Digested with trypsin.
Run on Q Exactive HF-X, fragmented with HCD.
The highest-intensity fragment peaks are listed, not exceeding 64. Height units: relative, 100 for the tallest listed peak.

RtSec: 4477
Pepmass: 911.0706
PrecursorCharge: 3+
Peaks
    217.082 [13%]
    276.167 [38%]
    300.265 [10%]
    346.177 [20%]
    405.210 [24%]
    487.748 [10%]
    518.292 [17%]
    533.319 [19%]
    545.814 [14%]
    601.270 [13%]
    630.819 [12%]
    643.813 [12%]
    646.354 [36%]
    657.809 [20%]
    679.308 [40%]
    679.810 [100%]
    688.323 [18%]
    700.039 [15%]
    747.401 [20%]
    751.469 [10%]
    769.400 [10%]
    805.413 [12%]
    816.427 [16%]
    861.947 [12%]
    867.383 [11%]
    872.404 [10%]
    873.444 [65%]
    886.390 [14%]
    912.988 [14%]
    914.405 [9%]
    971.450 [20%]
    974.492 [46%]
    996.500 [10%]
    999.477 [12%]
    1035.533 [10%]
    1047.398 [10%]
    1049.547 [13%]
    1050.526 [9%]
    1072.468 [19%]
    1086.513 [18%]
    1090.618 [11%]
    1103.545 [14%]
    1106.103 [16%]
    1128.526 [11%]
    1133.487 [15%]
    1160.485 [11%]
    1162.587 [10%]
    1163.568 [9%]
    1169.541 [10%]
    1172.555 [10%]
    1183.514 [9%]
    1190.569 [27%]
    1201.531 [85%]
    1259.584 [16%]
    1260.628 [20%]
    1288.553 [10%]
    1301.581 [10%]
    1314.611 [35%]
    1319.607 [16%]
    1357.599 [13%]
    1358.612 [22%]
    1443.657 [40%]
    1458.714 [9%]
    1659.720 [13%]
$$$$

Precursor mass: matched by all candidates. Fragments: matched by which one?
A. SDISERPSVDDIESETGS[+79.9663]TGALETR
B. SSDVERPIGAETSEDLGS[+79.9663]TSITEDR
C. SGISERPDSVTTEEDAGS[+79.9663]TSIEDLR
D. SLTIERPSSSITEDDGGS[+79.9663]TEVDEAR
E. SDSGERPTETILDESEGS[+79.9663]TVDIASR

Pick A, SDISERPSVDDIESETGS[+79.9663]TGALETR.

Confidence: high
Labelled peaks: 217.082 -> internal SE | 276.167 -> y2 | 405.210 -> y3 | 487.748 -> y10-H3PO4^2 | 518.292 -> y4 | 601.270 -> b11^2 | 646.354 -> y6 | 657.809 -> b12^2 | 688.323 -> b6 | 747.401 -> y7 | 816.427 -> y8-H3PO4 | 872.404 -> b8 | 873.444 -> y9-H3PO4 | 914.405 -> y8 | 974.492 -> y10-H3PO4 | 1072.468 -> y10 | 1086.513 -> b10 | 1103.545 -> y11-H3PO4 | 1183.514 -> b11-H2O | 1190.569 -> y12-H3PO4 | 1201.531 -> b11 | 1288.553 -> y12 | 1314.611 -> b12 | 1319.607 -> y13-H3PO4 | 1443.657 -> b13 | 1659.720 -> b15